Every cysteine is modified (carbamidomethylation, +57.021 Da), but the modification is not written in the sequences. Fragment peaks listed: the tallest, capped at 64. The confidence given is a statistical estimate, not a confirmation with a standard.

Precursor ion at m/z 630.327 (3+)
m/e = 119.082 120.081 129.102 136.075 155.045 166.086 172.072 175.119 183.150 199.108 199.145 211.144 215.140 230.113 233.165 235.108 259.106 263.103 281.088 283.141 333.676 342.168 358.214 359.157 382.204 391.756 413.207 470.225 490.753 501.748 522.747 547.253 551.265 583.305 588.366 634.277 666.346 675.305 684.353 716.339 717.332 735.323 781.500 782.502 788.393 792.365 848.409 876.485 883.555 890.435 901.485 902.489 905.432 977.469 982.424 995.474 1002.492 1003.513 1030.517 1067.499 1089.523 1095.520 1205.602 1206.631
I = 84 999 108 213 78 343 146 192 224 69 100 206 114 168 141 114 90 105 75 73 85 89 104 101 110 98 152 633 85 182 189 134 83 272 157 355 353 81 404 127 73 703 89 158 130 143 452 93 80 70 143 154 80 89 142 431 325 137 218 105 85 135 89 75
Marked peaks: [(120.081, "immonium F"), (735.323, "y6"), (470.225, "b5"), (848.409, "y7"), (995.474, "y8"), (684.353, "b7"), (634.277, "y5"), (666.346, "b7-H2O"), (583.305, "b6"), (183.150, "int PL-CO"), (211.144, "int PL"), (175.119, "y1"), (413.207, "b4"), (547.253, "y4"), (215.140, "int IT"), (358.214, "int PLF"), (359.157, "y6-H2O 2+"), (199.145, "a2"), (876.485, "b9-H2O"), (1205.602, "y10"), (342.168, "b3"), (977.469, "y8-H2O"), (199.108, "int TP")]
ID: [Delta:H(2)C(2)]-LSDAGITPLFLTSQEDR
Assignment confidence: 90%
Modifications: an acetaldehyde adduct on the N-terminus
Calculated mass: 1887.9578 Da
Explained intensity: 55%
Measured neutral mass: 1887.959 Da
Order not fixed by the main ion series: L1-D3, P8-L9, Q14-D16

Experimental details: This sample is of Rattus norvegicus origin. Decellularized scaffolds trypsin-digested; peptides separated on EASY-nLC 1000 nano-UHPLC, NSI ionization, analysed label-free (4D) on Orbitrap Exploris 480. Sample conditions: material: decellularized polycaprolactone fiber reinforced biotube. Digestion: trypsin. The technique used to fragment the peptides was HCD.